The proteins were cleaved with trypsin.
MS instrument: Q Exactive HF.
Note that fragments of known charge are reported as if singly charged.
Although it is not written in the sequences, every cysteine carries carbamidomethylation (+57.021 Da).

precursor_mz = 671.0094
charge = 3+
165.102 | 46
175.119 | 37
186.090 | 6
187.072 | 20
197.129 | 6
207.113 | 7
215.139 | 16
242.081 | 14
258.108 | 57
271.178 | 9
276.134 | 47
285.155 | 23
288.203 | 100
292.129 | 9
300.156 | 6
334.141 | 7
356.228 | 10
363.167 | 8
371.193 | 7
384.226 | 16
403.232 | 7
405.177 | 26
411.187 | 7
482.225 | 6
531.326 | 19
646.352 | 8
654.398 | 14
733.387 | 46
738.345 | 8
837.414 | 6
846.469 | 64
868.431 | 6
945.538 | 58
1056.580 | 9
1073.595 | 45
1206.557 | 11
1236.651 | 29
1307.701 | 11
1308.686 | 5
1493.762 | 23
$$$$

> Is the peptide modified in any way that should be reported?
No modification to report.

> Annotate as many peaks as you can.
ion	m/z
y1	175.119
y2	288.203
y3	403.232
y4	531.326
y5	646.352
y6	733.387
y7	846.469
y8	945.538
y9	1073.595
y10	1236.651
y11	1307.701
y13	1493.762
b2	276.134
b3	405.177
y2-NH3	271.178
internal GE	187.072
internal QE	258.108
internal YQ	292.129
internal EIG	300.156
internal AYQ	363.167
internal QEI	371.193

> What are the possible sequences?
FQEIGEAYQVLSDKDLR
Confidence in the match: 0.99

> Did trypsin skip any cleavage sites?
1 skipped, after K14.

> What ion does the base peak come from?
m/z 288.203 represents y2, namely the last 2 residues (LR), charge 1+.